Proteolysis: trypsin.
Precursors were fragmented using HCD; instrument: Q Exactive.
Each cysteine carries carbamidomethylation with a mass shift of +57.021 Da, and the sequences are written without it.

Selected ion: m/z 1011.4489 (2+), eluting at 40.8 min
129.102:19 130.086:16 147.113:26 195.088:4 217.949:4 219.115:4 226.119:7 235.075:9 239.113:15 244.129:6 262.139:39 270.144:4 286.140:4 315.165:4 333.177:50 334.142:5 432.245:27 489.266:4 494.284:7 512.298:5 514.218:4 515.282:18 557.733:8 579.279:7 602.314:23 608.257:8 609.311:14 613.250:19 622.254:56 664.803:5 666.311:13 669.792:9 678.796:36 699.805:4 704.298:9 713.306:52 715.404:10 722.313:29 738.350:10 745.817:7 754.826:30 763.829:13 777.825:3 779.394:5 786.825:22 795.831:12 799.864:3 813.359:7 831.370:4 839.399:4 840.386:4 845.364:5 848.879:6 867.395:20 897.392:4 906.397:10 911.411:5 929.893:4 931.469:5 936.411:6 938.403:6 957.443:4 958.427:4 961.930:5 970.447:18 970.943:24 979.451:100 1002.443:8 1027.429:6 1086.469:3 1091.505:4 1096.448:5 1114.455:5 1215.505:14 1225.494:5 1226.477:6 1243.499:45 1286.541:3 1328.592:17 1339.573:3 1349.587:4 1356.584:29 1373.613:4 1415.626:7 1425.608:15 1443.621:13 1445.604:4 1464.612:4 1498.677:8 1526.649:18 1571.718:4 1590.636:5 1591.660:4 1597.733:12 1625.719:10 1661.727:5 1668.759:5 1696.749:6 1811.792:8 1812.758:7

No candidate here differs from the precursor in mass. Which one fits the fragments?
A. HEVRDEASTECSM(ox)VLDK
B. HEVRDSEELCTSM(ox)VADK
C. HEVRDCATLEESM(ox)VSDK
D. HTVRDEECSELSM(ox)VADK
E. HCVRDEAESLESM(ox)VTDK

D, that is, HTVRDEECSELSM(ox)VADK.

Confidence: 0.99
Peaks accounted for: 129.10 y1-H2O | 130.09 y1-NH3 | 147.11 y1 | 235.08 int(SM(ox)) | 239.11 b2 | 244.13 y2-H2O | 262.14 y2 | 286.14 int(VAD) | 315.17 y3-H2O | 333.18 y3 | 334.14 int(SM(ox)V) | 432.25 y4 | 494.28 b4 | 514.22 b8²⁺ | 515.28 y5-CH4SO | 557.73 b9²⁺ | 579.28 y5 | 602.31 y6-CH4SO | 609.31 b5 | 613.25 b10-H2O²⁺ | 622.25 b10²⁺ | 666.31 y6 | 669.79 b11-H2O²⁺ | 678.80 b11²⁺ | 713.31 b12-H2O²⁺ | 722.31 b12²⁺ | 738.35 b6 | 779.39 y7 | 786.83 b13-H2O²⁺ | 795.83 b13²⁺ | 839.40 a7 | 845.36 b14²⁺ | 867.40 b7 | 931.47 y9-CH4SO | 938.40 b16²⁺ | 979.45 precursor-CH4SO²⁺ | 1002.44 precursor-H2O²⁺ | 1027.43 b8 | 1086.47 a9 | 1091.51 y10-CH4SO | 1096.45 b9-H2O | 1114.46 b9 | 1215.51 a10 | 1225.49 b10-H2O | 1226.48 b10-NH3 | 1243.50 b10 | 1328.59 a11 | 1349.59 y12-CH4SO | 1356.58 b11 | 1415.63 a12 | 1425.61 b12-H2O | 1443.62 b12 | 1464.61 y13-CH4SO | 1526.65 b13-CH4SO | 1590.64 b13 | 1625.72 b14-CH4SO | 1696.75 b15-CH4SO | 1811.79 b16-CH4SO